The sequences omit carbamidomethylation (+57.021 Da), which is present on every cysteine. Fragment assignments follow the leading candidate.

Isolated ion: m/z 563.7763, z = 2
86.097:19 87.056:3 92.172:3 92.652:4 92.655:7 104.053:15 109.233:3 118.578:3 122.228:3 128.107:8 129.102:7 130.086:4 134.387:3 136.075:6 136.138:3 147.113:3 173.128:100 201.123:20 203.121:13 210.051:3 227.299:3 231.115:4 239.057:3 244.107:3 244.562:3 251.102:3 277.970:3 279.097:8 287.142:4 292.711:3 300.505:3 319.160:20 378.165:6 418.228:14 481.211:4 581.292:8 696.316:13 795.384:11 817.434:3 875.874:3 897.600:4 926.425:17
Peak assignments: 86.10 [imm L/I] | 104.05 [imm M] | 129.10 [y1-H2O] | 130.09 [y1-NH3] | 136.08 [imm Y] | 147.11 [y1] | 173.13 [a2] | 201.12 [b2] | 203.12 [int. MV-CO] | 231.12 [int. MV] | 251.10 [int. DY-CO] | 279.10 [int. DY] | 319.16 [y3] | 378.17 [int. VDY] | 418.23 [y4] | 581.29 [y5] | 696.32 [y6] | 795.38 [y7] | 926.43 [y8]
Putative peptide: SIMVDYVGDK [high]
Formula: C49H79N11O17S
Explained intensity: 78%
Bond coverage: 7 of 9
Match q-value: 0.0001
Precursor neutral mass: 1125.538 Da

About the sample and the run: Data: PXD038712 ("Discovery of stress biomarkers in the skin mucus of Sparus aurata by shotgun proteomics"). In terms of species, the sample is from Sparus aurata. Conditions of this sample: material: skin mucus; treatment: hypoxia. The proteins had been digested by trypsin. Tandem mass spectra were obtained on Q Exactive.